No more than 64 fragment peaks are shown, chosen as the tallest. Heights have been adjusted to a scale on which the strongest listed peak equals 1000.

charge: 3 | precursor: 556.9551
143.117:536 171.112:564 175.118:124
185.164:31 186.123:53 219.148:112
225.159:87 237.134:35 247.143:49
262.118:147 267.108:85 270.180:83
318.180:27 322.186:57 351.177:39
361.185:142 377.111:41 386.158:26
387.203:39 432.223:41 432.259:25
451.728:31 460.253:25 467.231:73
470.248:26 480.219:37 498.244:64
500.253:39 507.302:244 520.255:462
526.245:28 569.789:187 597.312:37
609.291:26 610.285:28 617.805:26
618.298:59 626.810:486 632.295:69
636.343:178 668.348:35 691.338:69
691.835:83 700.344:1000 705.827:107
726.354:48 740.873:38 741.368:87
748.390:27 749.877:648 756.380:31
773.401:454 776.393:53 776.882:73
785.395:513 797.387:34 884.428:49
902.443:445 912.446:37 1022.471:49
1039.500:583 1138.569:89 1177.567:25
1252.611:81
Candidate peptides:
1. VAVFNVHEHEGKFR (firm)
Molecular formula: C76H113N23O20 | Calculated mass: 1667.8532 Da | Matched intensity: 92% | Cleavages seen: 12 of 13 | Neutral mass: 1667.843 Da | Residues whose order the peaks leave open: G11-K12
What each peak is: 700.344 = y11²⁺, 749.877 = y12²⁺, 1039.500 = y8, 171.112 = b2, 143.117 = a2, 785.395 = y13²⁺, 626.810 = y10²⁺, 520.255 = y8²⁺, 773.401 = y6, 902.443 = y7, 507.302 = y4, 569.789 = y9²⁺, 636.343 = y5, 262.118 = FN internal, 361.185 = VFN internal, 175.118 = y1, 219.148 = VF-CO internal, 1138.569 = y9, 741.368 = y12-NH3²⁺, 267.108 = HE internal, 270.180 = b3, 691.835 = y11-NH3²⁺, 1252.611 = y10, 467.231 = y11³⁺, 776.882 = y13-NH3²⁺, 691.338 = y11-H2O²⁺, 498.244 = FNVH internal, 618.298 = y10-NH3²⁺, 322.186 = y2, 186.123 = GK internal, 776.393 = y13-H2O²⁺, 884.428 = y7-H2O, 1022.471 = y8-NH3, 247.143 = VF internal, 432.223 = AVFN internal, 387.203 = y6²⁺, 351.177 = NVH internal, 500.253 = y12³⁺, 740.873 = y12-H2O²⁺, 480.219 = NVHE internal, 237.134 = VH internal, 451.728 = y7²⁺, 756.380 = y6-NH3, 318.180 = AVF internal, 617.805 = y10-H2O²⁺, 460.253 = VFNV internal

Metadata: The sample is from Flavobacterium johnsoniae UW101. Sample conditions: strain: UW101; material: soluble fraction; extract: SDS-PAGE gel bands, trypsin digest. Protease for the digest: trypsin. The peptides were measured on Orbitrap Fusion Lumos.